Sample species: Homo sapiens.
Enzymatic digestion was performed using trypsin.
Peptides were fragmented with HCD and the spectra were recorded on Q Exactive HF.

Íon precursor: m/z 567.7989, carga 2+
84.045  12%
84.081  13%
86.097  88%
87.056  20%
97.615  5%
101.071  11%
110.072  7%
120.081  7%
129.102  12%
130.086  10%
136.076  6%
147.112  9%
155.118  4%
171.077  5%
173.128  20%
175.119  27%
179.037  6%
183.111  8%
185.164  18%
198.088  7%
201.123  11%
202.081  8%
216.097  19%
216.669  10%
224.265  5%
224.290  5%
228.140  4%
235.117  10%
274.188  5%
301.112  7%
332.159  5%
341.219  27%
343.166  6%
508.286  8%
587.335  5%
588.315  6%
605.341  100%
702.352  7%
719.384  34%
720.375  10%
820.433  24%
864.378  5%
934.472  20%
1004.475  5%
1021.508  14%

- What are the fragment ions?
  immonium L/I = 86.097, immonium N = 87.056, immonium F = 120.081, a2 = 173.128, y1 = 175.119, b2-H2O = 183.111, int. NT-H2O = 198.088, b2 = 201.123, int. SN = 202.081, int. NT = 216.097, y2 = 274.188, int. PSF = 332.159, y4 = 508.286, y5-H2O = 587.335, y5-NH3 = 588.315, y5 = 605.341, y6-NH3 = 702.352, y6 = 719.384, y7 = 820.433, y8 = 934.472, y9-NH3 = 1004.475, y9 = 1021.508

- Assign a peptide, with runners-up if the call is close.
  {"LSNTNPSFVR": "99%"}